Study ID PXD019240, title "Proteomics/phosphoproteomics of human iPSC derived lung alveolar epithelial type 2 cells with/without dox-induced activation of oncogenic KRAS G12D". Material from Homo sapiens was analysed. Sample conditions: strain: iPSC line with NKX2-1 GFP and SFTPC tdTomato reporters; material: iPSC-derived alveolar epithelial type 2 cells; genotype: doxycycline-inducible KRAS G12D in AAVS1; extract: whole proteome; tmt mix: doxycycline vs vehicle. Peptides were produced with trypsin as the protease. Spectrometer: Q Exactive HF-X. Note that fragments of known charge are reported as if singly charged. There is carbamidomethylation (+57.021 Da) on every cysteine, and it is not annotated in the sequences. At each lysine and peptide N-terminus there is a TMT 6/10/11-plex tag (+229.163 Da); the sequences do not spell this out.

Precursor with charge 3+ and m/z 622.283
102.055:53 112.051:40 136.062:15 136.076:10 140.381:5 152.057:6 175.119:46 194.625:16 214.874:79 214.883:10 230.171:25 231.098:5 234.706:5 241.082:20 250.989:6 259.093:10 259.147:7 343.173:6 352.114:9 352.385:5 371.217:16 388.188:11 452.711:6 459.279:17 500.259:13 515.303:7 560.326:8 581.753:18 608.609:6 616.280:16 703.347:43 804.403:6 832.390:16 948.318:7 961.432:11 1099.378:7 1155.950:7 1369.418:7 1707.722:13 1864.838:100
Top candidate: AGTEDEEEEEEGRR (confident, 99%)
Mods: only the fixed ones | Theoretical neutral mass: 1863.8285 Da | Matched intensity: 59% | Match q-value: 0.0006 | Source protein: Proteasome assembly chaperone 1 (PSMG1, O95456) | Neutral mass: 1863.827 Da | Order not shown by the fragments: A1-T3, E4-D5, G12-R13
Assigned peaks:
  102.06 immonium E
  175.12 y1
  194.63 y3^2
  230.17 intact tag
  259.15 y4^2
  343.17 EGR internal
  371.22 y3-NH3
  388.19 y6^2
  452.71 y7^2
  459.28 b3
  500.26 y4-NH3
  581.75 y9^2
  616.28 parent-H2O^3
  703.35 b5
  832.39 b6
  961.43 b7
  1864.84 parent